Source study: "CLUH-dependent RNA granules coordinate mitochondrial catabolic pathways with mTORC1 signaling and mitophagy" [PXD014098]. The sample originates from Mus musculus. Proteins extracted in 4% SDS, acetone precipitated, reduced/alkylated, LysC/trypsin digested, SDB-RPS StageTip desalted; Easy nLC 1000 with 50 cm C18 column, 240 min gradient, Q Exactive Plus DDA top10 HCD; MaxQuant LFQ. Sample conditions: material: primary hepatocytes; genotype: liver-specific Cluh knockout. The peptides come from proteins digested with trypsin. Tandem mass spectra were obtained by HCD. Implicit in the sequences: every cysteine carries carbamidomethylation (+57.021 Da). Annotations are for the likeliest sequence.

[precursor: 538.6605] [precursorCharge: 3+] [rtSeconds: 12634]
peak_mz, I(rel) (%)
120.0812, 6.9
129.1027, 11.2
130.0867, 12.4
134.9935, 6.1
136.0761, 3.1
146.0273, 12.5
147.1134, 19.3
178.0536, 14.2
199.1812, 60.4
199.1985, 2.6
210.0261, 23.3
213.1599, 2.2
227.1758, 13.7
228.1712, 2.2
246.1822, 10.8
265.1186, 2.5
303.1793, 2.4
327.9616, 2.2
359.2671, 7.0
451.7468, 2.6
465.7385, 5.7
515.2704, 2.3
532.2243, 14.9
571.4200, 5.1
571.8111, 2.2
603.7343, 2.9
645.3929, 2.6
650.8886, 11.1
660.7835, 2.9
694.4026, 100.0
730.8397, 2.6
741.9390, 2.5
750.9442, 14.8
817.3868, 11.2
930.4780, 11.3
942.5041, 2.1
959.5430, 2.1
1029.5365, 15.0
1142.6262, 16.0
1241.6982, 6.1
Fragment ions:
m/z 147.1134: y1+
m/z 246.1822: y2+
m/z 359.2671: y3+
m/z 571.4200: y5+
m/z 650.8886: y11++
m/z 694.4026: y12++
m/z 750.9442: y13++
m/z 227.1758: b2+
m/z 129.1027: y1-H2O+
m/z 130.0867: y1-NH3+
m/z 228.1712: y2-H2O+
m/z 741.9390: y13-H2O++
m/z 199.1812: a2+
m/z 213.1599: LV internal
m/z 120.0812: immonium F
Putative IDs:
  LISPRDFVDLVLVK 99%
Mods: none | Theoretical neutral mass: 1612.9552 Da | Precursor mass error: +2.7 ppm | Explained intensity: 62% | Stretches of unproven order: P4-D9, L10-V11